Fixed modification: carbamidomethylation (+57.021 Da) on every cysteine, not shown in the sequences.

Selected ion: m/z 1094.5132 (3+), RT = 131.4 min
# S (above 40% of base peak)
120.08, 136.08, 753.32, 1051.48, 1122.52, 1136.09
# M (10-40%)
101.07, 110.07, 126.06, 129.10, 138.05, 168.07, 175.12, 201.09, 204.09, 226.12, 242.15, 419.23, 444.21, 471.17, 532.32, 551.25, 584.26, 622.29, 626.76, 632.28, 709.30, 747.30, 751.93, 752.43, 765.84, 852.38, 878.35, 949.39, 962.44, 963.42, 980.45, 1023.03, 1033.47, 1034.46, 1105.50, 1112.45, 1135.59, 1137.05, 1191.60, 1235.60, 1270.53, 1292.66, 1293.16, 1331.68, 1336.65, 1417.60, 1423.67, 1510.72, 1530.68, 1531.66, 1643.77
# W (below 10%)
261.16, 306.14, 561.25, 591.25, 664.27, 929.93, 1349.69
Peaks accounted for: 1122.52 y11, 1051.48 y10, 753.32 y7, 120.08 immonium F, 136.08 immonium Y, 852.38 y8, 949.39 b9, 1235.60 y12, 1510.72 y15, 980.45 y9, 963.42 y9-NH3, 1423.67 y14, 1270.53 b12, 962.44 y9-H2O, 1033.47 y10-H2O, 1417.60 b13, 1336.65 y13, 242.15 int(LQ), 1530.68 b14, 709.30 b13++, 1112.45 b10, 747.30 b7, 201.09 y2-H2O, 444.21 y4, 101.07 immonium Q, 632.28 b6, 878.35 b8, 1643.77 b15, 626.76 b12-H2O++, 419.23 int(SAFL), 1034.46 y10-NH3, 765.84 b14++, 110.07 immonium H, 1105.50 y11-NH3, 226.12 int(PQ), 929.93 b17++, 306.14 int(SAF), 561.25 b5, 591.25 b11-H2O++, 261.16 int(FL)
ID: SSKEEADMAYSAFLLQSSTIAAQVHDGPQEA, near certain, 99%
Elemental formula: C140H217N37O52S; Error: -0.5 ppm; Cleavages seen: 20 of 30; Organism: Mus musculus; Order not fixed by the main ion series: S1-E5, S11-A12, H25-G27, P28-A31

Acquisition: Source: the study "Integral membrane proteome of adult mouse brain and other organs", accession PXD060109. Species of origin: Mus musculus. The sample: genotype: wild type; material: intestine; extract: integral membrane fraction (carbonate-extracted); time: adult. Peptides were generated by digestion with trypsin.